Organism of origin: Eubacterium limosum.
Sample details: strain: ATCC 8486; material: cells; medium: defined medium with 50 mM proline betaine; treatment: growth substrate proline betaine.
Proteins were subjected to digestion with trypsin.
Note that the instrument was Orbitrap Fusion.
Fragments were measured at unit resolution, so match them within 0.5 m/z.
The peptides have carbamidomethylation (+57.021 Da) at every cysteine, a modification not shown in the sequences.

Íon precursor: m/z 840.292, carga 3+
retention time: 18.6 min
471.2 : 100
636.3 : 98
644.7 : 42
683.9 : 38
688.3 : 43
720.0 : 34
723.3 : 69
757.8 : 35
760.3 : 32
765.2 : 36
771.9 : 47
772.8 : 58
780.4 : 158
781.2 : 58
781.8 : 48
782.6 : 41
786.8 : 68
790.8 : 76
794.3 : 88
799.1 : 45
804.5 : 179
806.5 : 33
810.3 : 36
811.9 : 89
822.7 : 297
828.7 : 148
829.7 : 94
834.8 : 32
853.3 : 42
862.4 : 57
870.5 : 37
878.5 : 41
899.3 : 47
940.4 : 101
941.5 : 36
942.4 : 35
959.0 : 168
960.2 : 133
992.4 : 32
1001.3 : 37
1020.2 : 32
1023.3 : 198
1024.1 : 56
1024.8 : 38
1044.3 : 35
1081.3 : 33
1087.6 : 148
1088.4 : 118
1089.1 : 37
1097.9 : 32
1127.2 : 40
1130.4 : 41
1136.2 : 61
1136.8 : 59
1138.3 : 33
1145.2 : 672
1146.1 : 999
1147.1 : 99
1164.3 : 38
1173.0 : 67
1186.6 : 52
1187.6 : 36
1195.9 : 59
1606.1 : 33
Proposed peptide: MVDEENCTHDCSTCGSDCADR, 0.99
Modified residues: only the fixed ones
Theoretical neutral mass: 2517.8560 Da
Share of listed intensity explained: 31%
Bond coverage: 9 of 20
Precursor neutral mass: 2517.854 Da
Order not fixed by the main ion series: M1-V2, E4-C7, T8-D10, C11-T13, D17-D20
Peak annotations: 471.2: y8(2+) | 636.3: y5 | 644.7: y11(2+) | 723.3: y6 | 780.4: y7 | 781.2: y7 iso1 | 870.5: b14(2+) | 878.5: b7 | 940.4: y8 | 941.5: y8 iso1 | 1023.3: y17(2+) or y9-H2O | 1087.6: y18(2+) | 1145.2: y19(2+) | 1173.0: b20(2+)